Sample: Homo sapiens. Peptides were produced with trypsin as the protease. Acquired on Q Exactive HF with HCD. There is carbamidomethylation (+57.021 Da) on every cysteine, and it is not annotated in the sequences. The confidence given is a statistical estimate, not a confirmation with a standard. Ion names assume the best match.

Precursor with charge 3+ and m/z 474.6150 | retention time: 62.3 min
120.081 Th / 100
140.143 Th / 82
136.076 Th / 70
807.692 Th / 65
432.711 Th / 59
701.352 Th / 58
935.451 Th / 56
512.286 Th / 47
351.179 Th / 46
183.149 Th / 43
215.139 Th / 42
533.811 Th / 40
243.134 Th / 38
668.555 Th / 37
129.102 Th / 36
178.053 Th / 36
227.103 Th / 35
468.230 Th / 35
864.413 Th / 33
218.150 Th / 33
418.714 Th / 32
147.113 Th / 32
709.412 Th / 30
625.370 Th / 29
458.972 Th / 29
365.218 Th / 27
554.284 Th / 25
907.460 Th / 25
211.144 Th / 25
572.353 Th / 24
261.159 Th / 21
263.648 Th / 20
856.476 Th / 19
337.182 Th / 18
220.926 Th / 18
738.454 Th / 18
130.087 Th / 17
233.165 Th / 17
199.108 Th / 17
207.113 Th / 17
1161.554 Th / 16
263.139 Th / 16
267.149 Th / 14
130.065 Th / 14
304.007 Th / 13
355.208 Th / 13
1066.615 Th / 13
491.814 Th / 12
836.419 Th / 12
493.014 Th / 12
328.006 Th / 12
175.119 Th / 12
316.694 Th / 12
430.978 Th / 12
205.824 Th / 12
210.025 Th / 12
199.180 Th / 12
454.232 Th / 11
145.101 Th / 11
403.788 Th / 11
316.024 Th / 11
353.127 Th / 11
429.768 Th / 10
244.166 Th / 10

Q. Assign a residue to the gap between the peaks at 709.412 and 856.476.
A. Delta = 147.064; match: phenylalanine (F) (residue mass 147.068).

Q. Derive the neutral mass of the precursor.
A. With 1.00728 as the proton mass, (m/z − 1.00728) × 3 = 1420.823 Da.

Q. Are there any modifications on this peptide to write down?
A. Modifications to report: none.

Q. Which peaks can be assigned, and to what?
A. y1 = 175.12; y5 = 572.35; y6 = 709.41; y6(2+) = 355.21; y7 = 856.48; y9 = 1066.62; y9(2+) = 533.81; b2 = 243.13; a2 = 215.14; imm. F = 120.08

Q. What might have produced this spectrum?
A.
* IEIPLFHVLNAR - 99%

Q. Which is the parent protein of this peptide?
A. Ankyrin repeat domain-containing protein 13D (ANKRD13D, Q6ZTN6), residues 410 to 421 (not unique: other genes encoding it, 1).